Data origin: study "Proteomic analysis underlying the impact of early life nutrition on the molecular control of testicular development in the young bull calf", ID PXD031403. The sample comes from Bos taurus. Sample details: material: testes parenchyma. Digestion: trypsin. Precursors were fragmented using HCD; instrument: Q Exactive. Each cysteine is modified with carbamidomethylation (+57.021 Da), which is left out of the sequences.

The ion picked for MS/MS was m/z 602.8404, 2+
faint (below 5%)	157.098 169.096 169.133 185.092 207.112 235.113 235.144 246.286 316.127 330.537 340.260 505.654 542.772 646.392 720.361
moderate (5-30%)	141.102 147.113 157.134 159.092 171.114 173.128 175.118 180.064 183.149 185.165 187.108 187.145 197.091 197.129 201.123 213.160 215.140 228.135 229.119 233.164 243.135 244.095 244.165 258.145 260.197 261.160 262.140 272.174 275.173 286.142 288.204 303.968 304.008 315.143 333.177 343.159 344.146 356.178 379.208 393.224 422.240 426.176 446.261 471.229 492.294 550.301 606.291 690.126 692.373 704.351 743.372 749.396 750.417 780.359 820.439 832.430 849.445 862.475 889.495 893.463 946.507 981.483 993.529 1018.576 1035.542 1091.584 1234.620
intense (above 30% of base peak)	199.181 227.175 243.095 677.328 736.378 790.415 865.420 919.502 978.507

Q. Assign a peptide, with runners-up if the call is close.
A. LLLEWQFQK
Probability: 0.99
Also possible: none

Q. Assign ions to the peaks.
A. y1 147.113 | y2 275.173 | y3 422.240 | y4 550.301 | y5 736.378 | y6 865.420 | y7 978.507 | y8 1091.584 | b2 227.175 | b3 340.260 | y2-17 258.145 | a2 199.181 | immonium W 159.092
Probable second peptide in the scan: VAHALAEGLGVIACIGEK/3 at m/z 603.33, with b2 171.114 | y3 333.177 | b4 379.208 | y4 446.261 | b5 492.294 | y5 606.291 | y6 677.328 | b7 692.373 | b8 749.396 | y7 790.415 | b9 862.475 | b10 919.502 | y9 946.507